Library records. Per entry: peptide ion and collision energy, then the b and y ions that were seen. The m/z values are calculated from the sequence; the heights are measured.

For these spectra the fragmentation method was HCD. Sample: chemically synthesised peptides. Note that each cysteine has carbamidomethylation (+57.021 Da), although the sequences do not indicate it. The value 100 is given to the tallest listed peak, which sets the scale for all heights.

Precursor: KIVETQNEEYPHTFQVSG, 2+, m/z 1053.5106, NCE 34
mz = 163.071 | int = 20 | id = y2
mz = 242.186 | int = 40 | id = b2
mz = 262.140 | int = 10 | id = y3
mz = 341.255 | int = 60 | id = b3
mz = 390.198 | int = 12 | id = y4
mz = 470.297 | int = 38 | id = b4
mz = 537.267 | int = 3 | id = y5
mz = 571.345 | int = 20 | id = b5
mz = 699.404 | int = 18 | id = b6
mz = 734.857 | int = 35 | id = b12^2+
mz = 775.373 | int = 28 | id = y7
mz = 785.381 | int = 33 | id = b13^2+
mz = 858.915 | int = 23 | id = b14^2+
mz = 872.426 | int = 100 | id = y8
mz = 922.944 | int = 38 | id = b15^2+
mz = 942.489 | int = 15 | id = b8
mz = 972.479 | int = 12 | id = b16^2+
mz = 1035.489 | int = 25 | id = y9
mz = 1071.532 | int = 30 | id = b9
mz = 1164.532 | int = 10 | id = y10
mz = 1234.595 | int = 40 | id = b10
mz = 1293.575 | int = 5 | id = y11
mz = 1407.618 | int = 5 | id = y12

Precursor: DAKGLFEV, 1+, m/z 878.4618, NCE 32
mz = 187.071 | int = 5 | id = b2
mz = 247.129 | int = 6 | id = y2
mz = 315.166 | int = 17 | id = b3
mz = 372.188 | int = 81 | id = b4
mz = 394.197 | int = 8 | id = y3
mz = 485.272 | int = 100 | id = b5
mz = 632.340 | int = 53 | id = b6
mz = 692.398 | int = 39 | id = y6
mz = 761.383 | int = 38 | id = b7
mz = 763.435 | int = 12 | id = y7

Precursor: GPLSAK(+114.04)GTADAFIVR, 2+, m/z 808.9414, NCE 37
mz = 155.081 | int = 44 | id = b2
mz = 175.119 | int = 21 | id = y1
mz = 268.166 | int = 9 | id = b3
mz = 274.187 | int = 6 | id = y2
mz = 355.198 | int = 6 | id = b4
mz = 363.201 | int = 5 | id = b7^2+
mz = 387.271 | int = 6 | id = y3
mz = 426.235 | int = 4 | id = b5
mz = 534.340 | int = 6 | id = y4
mz = 596.328 | int = 3 | id = y10^2+
mz = 605.377 | int = 69 | id = y5
mz = 668.373 | int = 4 | id = b6
mz = 720.404 | int = 12 | id = y6
mz = 791.441 | int = 17 | id = y7
mz = 892.489 | int = 17 | id = y8
mz = 949.510 | int = 100 | id = y9
mz = 1191.648 | int = 32 | id = y10
mz = 1262.685 | int = 19 | id = y11
mz = 1349.717 | int = 29 | id = y12
mz = 1462.801 | int = 8 | id = y13

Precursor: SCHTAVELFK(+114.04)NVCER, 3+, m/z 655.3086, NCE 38
mz = 175.119 | int = 33 | id = y1
mz = 304.162 | int = 10 | id = y2
mz = 385.129 | int = 10 | id = b3
mz = 460.224 | int = 3 | id = y6^2+
mz = 464.192 | int = 42 | id = y3
mz = 486.177 | int = 15 | id = b4
mz = 533.759 | int = 4 | id = y7^2+
mz = 557.214 | int = 24 | id = b5
mz = 563.261 | int = 36 | id = y4
mz = 656.282 | int = 25 | id = b6
mz = 677.304 | int = 100 | id = y5
mz = 785.325 | int = 35 | id = b7
mz = 898.409 | int = 11 | id = b8
mz = 919.441 | int = 40 | id = y6
mz = 1066.510 | int = 27 | id = y7
mz = 1179.594 | int = 6 | id = y8

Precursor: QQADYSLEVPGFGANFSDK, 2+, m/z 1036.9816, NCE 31
mz = 147.113 | int = 2 | id = y1
mz = 257.124 | int = 12 | id = b2
mz = 262.140 | int = 2 | id = y2
mz = 328.162 | int = 5 | id = b3
mz = 349.172 | int = 6 | id = y3
mz = 443.188 | int = 4 | id = b4
mz = 496.240 | int = 4 | id = y4
mz = 606.252 | int = 3 | id = b5
mz = 610.283 | int = 9 | id = y5
mz = 681.320 | int = 4 | id = y6
mz = 693.284 | int = 2 | id = b6
mz = 738.342 | int = 12 | id = y7
mz = 806.368 | int = 1 | id = b7
mz = 885.410 | int = 4 | id = y8
mz = 935.411 | int = 3 | id = b8
mz = 942.432 | int = 6 | id = y9
mz = 1034.479 | int = 2 | id = b9
mz = 1039.484 | int = 100 | id = y10
mz = 1138.553 | int = 14 | id = y11
mz = 1267.595 | int = 7 | id = y12
mz = 1380.679 | int = 3 | id = y13
mz = 1467.711 | int = 5 | id = y14
mz = 1630.775 | int = 1 | id = y15

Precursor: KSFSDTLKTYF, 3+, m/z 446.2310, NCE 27
mz = 166.086 | int = 100 | id = y1
mz = 216.134 | int = 2 | id = b2
mz = 329.150 | int = 4 | id = y2
mz = 336.192 | int = 1 | id = y5^2+
mz = 363.203 | int = 2 | id = b3
mz = 386.716 | int = 2 | id = y6^2+
mz = 430.197 | int = 2 | id = y3
mz = 450.235 | int = 3 | id = b4
mz = 504.772 | int = 5 | id = b9^2+
mz = 558.292 | int = 22 | id = y4
mz = 565.262 | int = 21 | id = b5
mz = 586.303 | int = 8 | id = b10^2+
mz = 666.309 | int = 10 | id = b6
mz = 671.376 | int = 13 | id = y5
mz = 772.424 | int = 2 | id = y6
mz = 779.393 | int = 11 | id = b7
mz = 907.488 | int = 4 | id = b8